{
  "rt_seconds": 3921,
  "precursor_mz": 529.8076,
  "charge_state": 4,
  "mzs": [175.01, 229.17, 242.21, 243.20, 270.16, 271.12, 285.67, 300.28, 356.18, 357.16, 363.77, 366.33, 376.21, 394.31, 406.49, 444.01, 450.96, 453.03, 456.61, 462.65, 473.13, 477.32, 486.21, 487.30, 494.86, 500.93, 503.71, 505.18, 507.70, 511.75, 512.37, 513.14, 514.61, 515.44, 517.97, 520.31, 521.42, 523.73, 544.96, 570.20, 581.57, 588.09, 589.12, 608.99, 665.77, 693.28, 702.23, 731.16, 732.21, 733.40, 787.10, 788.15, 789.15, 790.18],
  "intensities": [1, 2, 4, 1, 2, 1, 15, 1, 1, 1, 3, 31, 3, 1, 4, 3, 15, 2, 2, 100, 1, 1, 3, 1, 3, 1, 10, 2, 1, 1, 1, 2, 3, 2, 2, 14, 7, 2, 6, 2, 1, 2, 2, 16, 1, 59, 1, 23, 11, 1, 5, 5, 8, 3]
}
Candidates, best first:
  [TMT6plex]-IGEEEIQK[TMT6plex]PEEK[TMT6plex] 99%
Mods: a TMT 6/10/11-plex tag on the N-terminus, a TMT 6/10/11-plex tag on K8 and a TMT 6/10/11-plex tag on K12
Elemental formula: C85[13C]12H161N18[15N]3O30
Monoisotopic mass: 2115.2032 Da
Error: -0.9 ppm
Intensity explained: 42%
Bonds covered: 5 of 11
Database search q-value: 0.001
Measured neutral mass: 2115.201 Da
Residues the ladder does not order: I1-E5, P9-E11
Ions assigned: y4^2 at 366.33, y1 at 376.21, y7^3 at 444.01, b6^2 at 450.96, b7^2 at 514.61, y6^2 at 608.99, b8^2 at 693.28, y4 at 731.16, y4 isotope at 732.21, b5 at 787.10

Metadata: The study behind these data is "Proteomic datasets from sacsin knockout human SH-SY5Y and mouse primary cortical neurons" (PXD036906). Sample source (organism): Mus musculus. The proteins had been digested by trypsin. Frag. method: CID. MS2 resolution: low (0.5 m/z tolerance).